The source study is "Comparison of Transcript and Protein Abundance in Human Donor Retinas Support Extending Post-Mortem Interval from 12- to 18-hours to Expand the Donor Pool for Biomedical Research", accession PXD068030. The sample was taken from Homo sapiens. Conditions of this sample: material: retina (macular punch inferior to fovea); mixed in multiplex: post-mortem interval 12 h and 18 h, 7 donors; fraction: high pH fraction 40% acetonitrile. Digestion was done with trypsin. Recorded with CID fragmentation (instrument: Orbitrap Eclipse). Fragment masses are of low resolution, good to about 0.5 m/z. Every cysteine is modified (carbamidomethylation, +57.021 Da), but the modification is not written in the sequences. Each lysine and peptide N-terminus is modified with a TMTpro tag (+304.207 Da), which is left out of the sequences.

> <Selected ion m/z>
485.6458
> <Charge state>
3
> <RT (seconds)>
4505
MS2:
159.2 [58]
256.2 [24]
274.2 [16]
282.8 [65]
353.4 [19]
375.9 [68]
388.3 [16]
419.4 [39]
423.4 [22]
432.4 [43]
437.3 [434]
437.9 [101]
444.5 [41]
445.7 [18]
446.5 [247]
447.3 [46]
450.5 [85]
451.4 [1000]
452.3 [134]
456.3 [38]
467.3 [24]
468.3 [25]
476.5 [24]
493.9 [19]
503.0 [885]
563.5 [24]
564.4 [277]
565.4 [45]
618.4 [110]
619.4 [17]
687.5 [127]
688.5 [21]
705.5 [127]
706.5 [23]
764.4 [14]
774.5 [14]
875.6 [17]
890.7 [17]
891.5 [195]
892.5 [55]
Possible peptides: {"LTVSWLK": 0.50, "ITVSWLK": 0.50}
Leucine and isoleucine cannot be told apart here.
Labelled peaks under the best match:
y1	451.4
b6^2	503.0
b5-H2O^2	437.3
y2	564.4
b5^2	446.5
b5	891.5
y1 isotope	452.3
b4	705.5
b4-H2O	687.5
b3	618.4
y3^2	375.9
y2^2	282.8
W immonium	159.2
b5 isotope	892.5
y2 isotope	565.4
y4^2	419.4
b4 isotope	706.5
b4-H2O isotope	688.5
b3 isotope	619.4